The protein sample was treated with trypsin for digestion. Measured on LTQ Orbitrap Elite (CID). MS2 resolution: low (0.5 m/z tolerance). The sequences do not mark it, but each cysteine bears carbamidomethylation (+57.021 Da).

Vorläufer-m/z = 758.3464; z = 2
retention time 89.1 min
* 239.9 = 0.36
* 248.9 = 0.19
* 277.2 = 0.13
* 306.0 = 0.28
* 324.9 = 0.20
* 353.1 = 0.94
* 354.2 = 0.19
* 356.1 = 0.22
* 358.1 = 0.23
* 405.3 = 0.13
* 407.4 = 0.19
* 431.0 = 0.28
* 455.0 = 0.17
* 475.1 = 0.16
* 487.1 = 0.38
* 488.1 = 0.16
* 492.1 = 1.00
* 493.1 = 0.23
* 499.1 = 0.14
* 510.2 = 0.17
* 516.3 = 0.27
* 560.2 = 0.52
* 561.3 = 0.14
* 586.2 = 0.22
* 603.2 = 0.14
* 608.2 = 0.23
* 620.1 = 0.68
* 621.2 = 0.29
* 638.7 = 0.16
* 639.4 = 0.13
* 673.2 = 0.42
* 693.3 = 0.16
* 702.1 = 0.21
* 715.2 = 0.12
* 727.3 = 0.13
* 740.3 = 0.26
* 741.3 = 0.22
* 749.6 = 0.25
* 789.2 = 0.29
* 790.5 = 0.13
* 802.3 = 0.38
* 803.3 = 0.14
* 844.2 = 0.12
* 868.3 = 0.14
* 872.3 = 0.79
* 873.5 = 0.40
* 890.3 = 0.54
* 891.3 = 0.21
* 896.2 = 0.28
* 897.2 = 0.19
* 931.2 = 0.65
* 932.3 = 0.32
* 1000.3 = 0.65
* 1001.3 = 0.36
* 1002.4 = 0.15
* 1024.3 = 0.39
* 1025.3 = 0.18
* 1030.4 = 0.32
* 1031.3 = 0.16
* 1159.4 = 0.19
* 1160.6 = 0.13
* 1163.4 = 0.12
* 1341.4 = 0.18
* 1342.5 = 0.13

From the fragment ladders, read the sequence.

Converting the precursor at m/z 758.3464 (2+) to neutral mass gives 1514.678 Da.

The y series goes from the C-terminus, and its starting value is water plus a proton (19.018):
y2 306.0: +287.0 = a gap that could be M + R, or T + W
y3 492.1: +186.1 = W
y4 620.1: +128.0 = K/Q
y6 872.3: +252.2 = a gap that could be D + H
y7 1000.3: +128.0 = K/Q
y8 1163.4: +163.1 = Y
The last y ion falls 352.3 short of MH+, which corresponds to unidentified residues

b-ion ladder, read starting at the N-terminus, from a single proton (1.007):
b(n) 239.9: +238.9 = unidentified residues
b(n) 353.1: +113.2 = L/I
b(n) 896.2: +543.1 = unidentified residues
b(n) 1024.3: +128.1 = K/Q
b(n) 1341.4: +317.1 = a gap that could be M + W
Delta (MH+ - H2O - last b): 156.3 = R

Across the two ladders, b 1341.4 to the complement of y 306.0: 130.7 = M

Putting the steps together: (238.9 Da)LY(K/Q)(252.2 Da)(K/Q)WMR. This is not a full sequence. Leu and Ile weigh the same, so both are written L.

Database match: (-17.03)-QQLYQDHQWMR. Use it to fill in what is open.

238.9: (-17.03)-QQ, 239.091 by calculation
252.2: DH, 252.086 by calculation
Total: 1514.672 Da calculated, 1514.678 Da from the precursor.

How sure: confident
Fragment annotation:
239.9: b2
306.0: y2
353.1: b3
354.2: b3 13C
475.1: y3-NH3
492.1: y3
493.1: y3 13C
499.1: b4-NH3
603.2: y4-NH3
620.1: y4
621.2: y4 13C
638.7: y9++
872.3: y6
896.2: b7
897.2: b7 13C
1000.3: y7
1001.3: y7 13C
1024.3: b8
1025.3: b8 13C
1163.4: y8
1341.4: b10
1342.5: b10 13C